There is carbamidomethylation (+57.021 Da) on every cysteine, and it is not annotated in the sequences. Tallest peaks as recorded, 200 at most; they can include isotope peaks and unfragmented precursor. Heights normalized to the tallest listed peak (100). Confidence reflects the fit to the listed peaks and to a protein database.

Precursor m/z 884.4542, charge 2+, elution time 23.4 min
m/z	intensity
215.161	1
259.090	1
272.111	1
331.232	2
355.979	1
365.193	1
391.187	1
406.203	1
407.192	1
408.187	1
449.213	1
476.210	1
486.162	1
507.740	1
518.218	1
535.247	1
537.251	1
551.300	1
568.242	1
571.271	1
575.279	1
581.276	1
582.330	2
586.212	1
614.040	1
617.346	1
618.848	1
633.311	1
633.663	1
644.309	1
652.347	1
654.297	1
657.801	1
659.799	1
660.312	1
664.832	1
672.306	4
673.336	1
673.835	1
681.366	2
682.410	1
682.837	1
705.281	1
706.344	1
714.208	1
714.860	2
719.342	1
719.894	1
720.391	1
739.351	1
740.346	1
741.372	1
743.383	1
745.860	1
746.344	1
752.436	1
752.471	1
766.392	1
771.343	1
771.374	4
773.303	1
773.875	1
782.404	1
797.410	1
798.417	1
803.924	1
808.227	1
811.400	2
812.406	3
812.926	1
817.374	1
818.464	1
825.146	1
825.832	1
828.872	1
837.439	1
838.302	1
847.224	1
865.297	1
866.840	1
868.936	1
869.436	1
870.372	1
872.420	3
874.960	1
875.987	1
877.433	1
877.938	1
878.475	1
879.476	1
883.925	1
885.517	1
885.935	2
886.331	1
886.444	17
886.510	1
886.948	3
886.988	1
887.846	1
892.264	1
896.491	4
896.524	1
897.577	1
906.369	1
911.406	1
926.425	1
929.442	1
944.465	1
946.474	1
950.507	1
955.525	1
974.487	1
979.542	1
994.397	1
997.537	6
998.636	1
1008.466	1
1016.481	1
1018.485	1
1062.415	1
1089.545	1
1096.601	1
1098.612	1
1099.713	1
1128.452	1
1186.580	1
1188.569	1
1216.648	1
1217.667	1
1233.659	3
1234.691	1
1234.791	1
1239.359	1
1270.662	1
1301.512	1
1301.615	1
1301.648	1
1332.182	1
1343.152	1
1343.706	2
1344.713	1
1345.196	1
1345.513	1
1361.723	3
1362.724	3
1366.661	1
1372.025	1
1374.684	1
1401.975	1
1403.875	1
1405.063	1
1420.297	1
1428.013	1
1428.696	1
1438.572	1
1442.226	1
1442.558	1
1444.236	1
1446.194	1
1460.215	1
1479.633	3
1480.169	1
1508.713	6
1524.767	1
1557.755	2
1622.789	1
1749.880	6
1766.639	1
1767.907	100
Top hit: SGVYQHVTGSAVGGHAIK
Confidence: 99%
Alternative assignments: none
Modified residues: none; Precursor mass error: -7.1 ppm; Intensity explained: 60%; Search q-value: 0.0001; From protein: Cathepsin B (ctsba, A0A8D0CWB6); Observed mass: 1766.894 Da; Order not shown by the fragments: S1-V3, A11-V12, G13-H15
Identified fragments: [(331.232, "y3"), (365.193, "internal QHV"), (407.192, "b4"), (518.218, "b5-NH3"), (535.247, "b5"), (582.330, "y6"), (644.309, "a6"), (654.297, "b6-H2O"), (672.306, "b6"), (681.366, "y14++"), (719.342, "b15++"), (743.383, "a7"), (745.860, "b16-H2O++"), (746.344, "b16-NH3++"), (752.436, "y8"), (771.374, "b7"), (803.924, "y16-NH3++"), (811.400, "b17++"), (872.420, "b8"), (878.475, "y10-H2O"), (879.476, "y10-H2O 13C"), (896.491, "y10"), (929.442, "b9"), (997.537, "y11"), (1016.481, "b10"), (1096.601, "y12"), (1186.580, "b12"), (1216.648, "y13-NH3"), (1233.659, "y13"), (1343.706, "y14-H2O"), (1344.713, "y14-H2O 13C"), (1361.723, "y14"), (1362.724, "y14 13C"), (1508.713, "b16"), (1524.767, "y15"), (1767.907, "prec")]

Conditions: Proteolysis: trypsin. Acquisition instrument: timsTOF Pro.